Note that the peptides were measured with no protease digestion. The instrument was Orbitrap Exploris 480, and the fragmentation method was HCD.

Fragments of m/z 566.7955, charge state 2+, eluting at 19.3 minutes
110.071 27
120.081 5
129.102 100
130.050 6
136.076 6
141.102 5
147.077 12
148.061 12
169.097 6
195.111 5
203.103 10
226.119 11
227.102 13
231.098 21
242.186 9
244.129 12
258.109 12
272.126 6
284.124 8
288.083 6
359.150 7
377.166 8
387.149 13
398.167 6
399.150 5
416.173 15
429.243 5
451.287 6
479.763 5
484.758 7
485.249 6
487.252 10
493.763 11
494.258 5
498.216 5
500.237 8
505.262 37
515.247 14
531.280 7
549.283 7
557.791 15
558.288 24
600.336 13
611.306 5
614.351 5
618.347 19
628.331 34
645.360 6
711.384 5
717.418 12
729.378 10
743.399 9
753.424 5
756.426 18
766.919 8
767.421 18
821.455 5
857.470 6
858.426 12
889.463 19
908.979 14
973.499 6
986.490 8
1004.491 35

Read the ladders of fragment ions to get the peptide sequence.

Precursor m/z = 566.7955, charge = 2+, neutral mass = 1131.576 Da.

y-ion series, C-terminus onward, starting at 19.018 (water plus a proton):
y 147.077: +128.059 = possibly Q, or A + G (order not shown)
y 377.166: +230.089 = possibly E + T, or M + V (order not shown)
y 505.262: +128.096 = K
y 618.347: +113.085 = L/I
y 717.418: +99.071 = V
y 889.463: +172.045 = possibly D + G (order not shown)
y 1004.491: +115.028 = D
Remainder from the last y ion to MH+: 128.09 = K

The b ions, taken from the N-terminus, build up from a proton (1.007):
b2 244.129: +243.122 = possibly D + K, or R + S (order not shown)
b4 416.173: +172.044 = possibly D + G (order not shown)
b5 515.247: +99.074 = V
b6 628.331: +113.084 = L/I
b7 756.426: +128.095 = K
b8 857.470: +101.044 = T
From the final b ion to the whole peptide (MH+ minus water): 257.10 = possibly A + W, or E + Q (order not shown)

b 857.470 plus y 147.077 differs from the neutral mass plus two protons by 129.04 = E

Together the steps give KD{172.044}VLKTE{128.059}, with each open stretch written as its mass. Mass does not tell L from I, so L stands for either.

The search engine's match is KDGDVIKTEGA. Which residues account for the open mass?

172.044: GD, 172.048 by calculation
128.059: GA, 128.059 by calculation
Its calculated mass is 1131.577 Da, and the precursor gives 1131.576.

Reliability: almost certain
Annotated peaks: 147.08 -> y2, 377.17 -> y4, 505.26 -> y5, 618.35 -> y6, 717.42 -> y7, 889.46 -> y9, 1004.49 -> y10, 244.13 -> b2, 416.17 -> b4, 515.25 -> b5, 628.33 -> b6, 756.43 -> b7, 857.47 -> b8, 429.24 -> b8^2+, 493.76 -> b9^2+, 258.11 -> y3-H2O, 487.25 -> y5-H2O, 600.34 -> y6-H2O, 226.12 -> b2-H2O, 227.10 -> b2-NH3, 284.12 -> b3-NH3, 398.17 -> b4-H2O, 399.15 -> b4-NH3, 498.22 -> b5-NH3, 611.31 -> b6-NH3, 484.76 -> b9-H2O^2+, 485.25 -> b9-NH3^2+, 557.79 -> precursor-H2O^2+, 558.29 -> precursor-NH3^2+, 203.10 -> internal TE-CO, 231.10 -> internal TE, 242.19 -> internal IK, 272.13 -> internal GDV, 288.08 -> internal DGD, 387.15 -> internal DGDV